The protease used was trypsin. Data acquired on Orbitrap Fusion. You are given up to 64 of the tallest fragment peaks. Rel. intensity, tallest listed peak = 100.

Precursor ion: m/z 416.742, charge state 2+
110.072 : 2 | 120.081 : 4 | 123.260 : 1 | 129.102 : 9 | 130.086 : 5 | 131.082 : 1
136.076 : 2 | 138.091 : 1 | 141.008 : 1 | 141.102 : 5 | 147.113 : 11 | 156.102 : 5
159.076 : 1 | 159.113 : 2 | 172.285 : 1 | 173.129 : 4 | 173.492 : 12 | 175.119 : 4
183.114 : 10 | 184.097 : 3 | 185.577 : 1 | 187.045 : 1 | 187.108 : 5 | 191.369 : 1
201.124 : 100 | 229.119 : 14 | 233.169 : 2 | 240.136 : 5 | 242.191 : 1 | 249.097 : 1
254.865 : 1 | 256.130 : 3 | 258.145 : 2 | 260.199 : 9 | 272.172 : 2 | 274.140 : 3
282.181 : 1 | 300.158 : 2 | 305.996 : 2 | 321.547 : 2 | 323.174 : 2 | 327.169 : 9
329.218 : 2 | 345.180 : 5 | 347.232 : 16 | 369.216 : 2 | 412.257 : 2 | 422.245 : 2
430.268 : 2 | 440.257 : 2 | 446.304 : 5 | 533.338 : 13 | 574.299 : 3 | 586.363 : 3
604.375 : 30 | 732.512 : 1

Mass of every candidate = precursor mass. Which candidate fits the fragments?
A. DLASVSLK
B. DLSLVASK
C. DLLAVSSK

Answer: A
b and y ions that find a matching peak: 8 for A, 3 for B and 3 for C.

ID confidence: almost certain, 99%
Peak assignments:
  129.102 y1-H2O
  130.086 y1-NH3
  131.082 internal AS-CO
  147.113 y1
  159.076 internal AS
  159.113 internal SV-CO
  187.108 internal SV
  201.124 a2
  229.119 b2
  240.136 internal ASV-H2O
  242.191 y2-H2O
  256.130 internal SVS-H2O
  258.145 internal ASV
  260.199 y2
  274.140 internal SVS
  300.158 b3
  329.218 y3-H2O
  345.180 internal ASVS
  347.232 y3
  446.304 y4
  533.338 y5
  586.363 y6-H2O
  604.375 y6